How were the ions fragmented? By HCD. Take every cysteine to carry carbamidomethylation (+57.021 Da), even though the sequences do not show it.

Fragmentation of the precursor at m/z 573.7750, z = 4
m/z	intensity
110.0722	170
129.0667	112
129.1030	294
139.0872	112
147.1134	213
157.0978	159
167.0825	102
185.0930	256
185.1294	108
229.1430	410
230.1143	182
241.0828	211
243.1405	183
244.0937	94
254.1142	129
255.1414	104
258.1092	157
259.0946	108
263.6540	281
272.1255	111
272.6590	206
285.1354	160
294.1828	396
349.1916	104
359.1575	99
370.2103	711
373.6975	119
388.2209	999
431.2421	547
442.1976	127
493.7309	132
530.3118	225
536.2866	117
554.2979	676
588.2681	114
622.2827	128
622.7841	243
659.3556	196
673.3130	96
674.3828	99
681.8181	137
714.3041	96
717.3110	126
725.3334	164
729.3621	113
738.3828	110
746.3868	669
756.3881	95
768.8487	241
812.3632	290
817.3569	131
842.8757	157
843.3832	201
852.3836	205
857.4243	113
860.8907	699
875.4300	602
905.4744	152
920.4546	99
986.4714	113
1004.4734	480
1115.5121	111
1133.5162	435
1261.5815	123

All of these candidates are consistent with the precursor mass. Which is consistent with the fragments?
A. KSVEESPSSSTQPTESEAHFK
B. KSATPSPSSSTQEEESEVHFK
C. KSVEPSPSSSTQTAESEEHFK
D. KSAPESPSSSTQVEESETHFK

B (KSATPSPSSSTQEEESEVHFK).

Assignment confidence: 99%
Peak assignments: y1 147.1134, y2 294.1828, y3 431.2421, y4 530.3118, y5 659.3556, y6 746.3868, y6 2+ 373.6975, y7 875.4300, y8 1004.4734, y9 1133.5162, y10 1261.5815, y11 2+ 681.8181, y12 2+ 725.3334, y13 2+ 768.8487, y14 2+ 812.3632, y15 2+ 860.8907, b4 388.2209, b5 2+ 243.1405, b8 756.3881, y1-H2O 129.1030, y6-NH3 729.3621, y7-H2O 857.4243, y8-H2O 986.4714, y8-H2O 2+ 493.7309, y9-H2O 1115.5121, y10-H2O 2+ 622.2827, y10-NH3 2+ 622.7841, y15-NH3 2+ 852.3836, b4-H2O 370.2103, b6-H2O 554.2979, b8-H2O 738.3828, internal-PS-CO 157.0978, internal-PS-H2O 167.0825, internal-PS 185.0930, internal-TQ 230.1143, internal-EE-H2O 241.0828, internal-SPS-H2O 254.1142, internal-QE 258.1092, internal-EE 259.0946, internal-SPS 272.1255, internal-HF 285.1354, internal-TQE 359.1575, internal-PSSSTQ 588.2681, immonium H 110.0722